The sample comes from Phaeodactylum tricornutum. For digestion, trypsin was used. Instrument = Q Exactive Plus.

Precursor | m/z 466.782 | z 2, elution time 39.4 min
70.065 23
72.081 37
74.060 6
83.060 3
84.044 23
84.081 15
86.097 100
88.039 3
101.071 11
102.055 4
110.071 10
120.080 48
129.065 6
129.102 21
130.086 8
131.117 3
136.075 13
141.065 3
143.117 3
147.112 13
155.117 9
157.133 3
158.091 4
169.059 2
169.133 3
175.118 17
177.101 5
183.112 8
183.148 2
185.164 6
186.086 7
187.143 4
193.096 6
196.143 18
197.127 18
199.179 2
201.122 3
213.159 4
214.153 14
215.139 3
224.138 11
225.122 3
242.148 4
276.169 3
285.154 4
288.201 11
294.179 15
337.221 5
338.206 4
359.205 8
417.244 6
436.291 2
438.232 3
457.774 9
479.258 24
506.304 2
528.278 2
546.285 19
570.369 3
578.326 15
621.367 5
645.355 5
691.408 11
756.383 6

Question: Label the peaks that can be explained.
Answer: 72.081 immonium V | 84.044 immonium Q-NH3 | 84.081 immonium K-NH3 | 86.097 immonium L/I | 101.071 a(1) | 120.080 immonium F | 129.102 y(1)-H2O | 130.086 y(1)-NH3 | 147.112 y(1) | 158.091 GQ-CO internal | 185.164 LV-CO internal | 186.086 GQ internal | 213.159 LV internal | 214.153 a(2) | 224.138 b(2)-H2O | 225.122 b(2)-NH3 | 242.148 b(2) | 276.169 y(2)-H2O | 285.154 VGQ internal | 294.179 y(2) | 337.221 b(3)-H2O | 338.206 b(3)-NH3 | 436.291 b(4)-H2O | 457.774 precursor-H2O++ | 479.258 y(4) | 578.326 y(5) | 621.367 b(6)-H2O | 691.408 y(6)

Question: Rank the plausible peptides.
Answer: QLLVGQFK (99%)